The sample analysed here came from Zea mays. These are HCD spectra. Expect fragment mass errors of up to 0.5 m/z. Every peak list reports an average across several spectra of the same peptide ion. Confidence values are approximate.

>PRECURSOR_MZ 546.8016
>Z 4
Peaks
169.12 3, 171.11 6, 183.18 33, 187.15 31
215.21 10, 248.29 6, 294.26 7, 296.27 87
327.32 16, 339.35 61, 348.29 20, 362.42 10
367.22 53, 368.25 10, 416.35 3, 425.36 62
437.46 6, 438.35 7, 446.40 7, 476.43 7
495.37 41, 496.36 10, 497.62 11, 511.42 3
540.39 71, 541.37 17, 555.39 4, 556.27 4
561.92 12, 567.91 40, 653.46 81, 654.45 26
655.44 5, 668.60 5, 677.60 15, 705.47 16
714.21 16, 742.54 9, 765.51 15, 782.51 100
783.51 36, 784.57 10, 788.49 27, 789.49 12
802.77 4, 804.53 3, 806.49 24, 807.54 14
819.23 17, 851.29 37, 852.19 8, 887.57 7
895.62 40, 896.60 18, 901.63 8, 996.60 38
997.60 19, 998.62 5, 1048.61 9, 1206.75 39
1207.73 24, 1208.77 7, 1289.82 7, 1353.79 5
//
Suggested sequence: EALAVPLHM(ox)PLTIELDLHR
Confidence in the match: very strong
Modified residues: oxidation on M9
Theoretical neutral mass: 2183.1773 Da
Share of listed intensity explained: 67%
Residues whose order the peaks leave open: E1-V5, L7-H8, L17-R19
Matched peaks: b(2)-H2O at 183.18; y(2)-H2O at 294.26; b(3)-H2O at 296.27; y(5)^2 at 327.32; b(4)-H2O at 367.22; b(4)-H2O M+1 at 368.25; b(8)^2 at 416.35; y(3) at 425.36; y(4) at 540.39; y(4) M+1 at 541.37; y(9)^2 at 555.39; y(14)^3 at 567.91; y(5) at 653.46; y(5) M+1 at 654.45; y(11)-H2O^2 at 668.60; y(11)^2 at 677.60; y(6)-NH3 at 765.51; y(6) at 782.51; y(6) M+1 at 783.51; y(13)^2 at 802.77; y(14)^2 at 851.29; y(7) at 895.62; y(7) M+1 at 896.60; y(8) at 996.60; y(8) M+1 at 997.60; y(10) at 1206.75; y(10) M+1 at 1207.73; b(12) at 1289.82; y(11) at 1353.79